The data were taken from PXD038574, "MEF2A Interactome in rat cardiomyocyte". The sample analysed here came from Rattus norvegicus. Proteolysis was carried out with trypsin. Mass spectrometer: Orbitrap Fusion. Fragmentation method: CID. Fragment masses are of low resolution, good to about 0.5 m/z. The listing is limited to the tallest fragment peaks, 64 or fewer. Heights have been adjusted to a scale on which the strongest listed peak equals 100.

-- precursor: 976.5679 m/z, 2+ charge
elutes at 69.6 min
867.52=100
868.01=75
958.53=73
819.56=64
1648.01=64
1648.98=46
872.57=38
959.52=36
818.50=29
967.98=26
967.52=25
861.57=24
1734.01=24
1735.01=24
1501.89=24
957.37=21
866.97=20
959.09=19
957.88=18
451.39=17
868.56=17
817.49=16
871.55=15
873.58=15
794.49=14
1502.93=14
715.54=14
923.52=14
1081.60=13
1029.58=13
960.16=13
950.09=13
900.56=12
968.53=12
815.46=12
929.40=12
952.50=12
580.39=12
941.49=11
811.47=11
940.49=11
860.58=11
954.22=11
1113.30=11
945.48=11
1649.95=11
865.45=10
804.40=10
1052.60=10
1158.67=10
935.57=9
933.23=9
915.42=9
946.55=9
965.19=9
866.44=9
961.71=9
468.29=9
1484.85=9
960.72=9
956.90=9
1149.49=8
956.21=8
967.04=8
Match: [iTRAQ8plex]-YK[iTRAQ8plex]EETIEK[iTRAQ8plex]
Probability correct: 0.90
PTMs: an iTRAQ 8-plex tag on the N-terminus, an iTRAQ 8-plex tag on K2 and an iTRAQ 8-plex tag on K8 | Molecular formula: C67[13C]21H146N19[15N]3O26 | Monoisotopic mass: 1951.1394 Da | Error: -9.3 ppm | Bond coverage: 6 of 7
Peak labels: 872.57 a2+, 967.52 precursor-H2O++, 1501.89 b7+, 451.39 y1+, 794.49 y4+, 1502.93 b7+ 13C, 923.52 y5+, 1029.58 b3+, 900.56 b2+, 580.39 y2+, 1052.60 y6+, 1158.67 b4+, 468.29 b1+, 1484.85 y7+ or b7-NH3+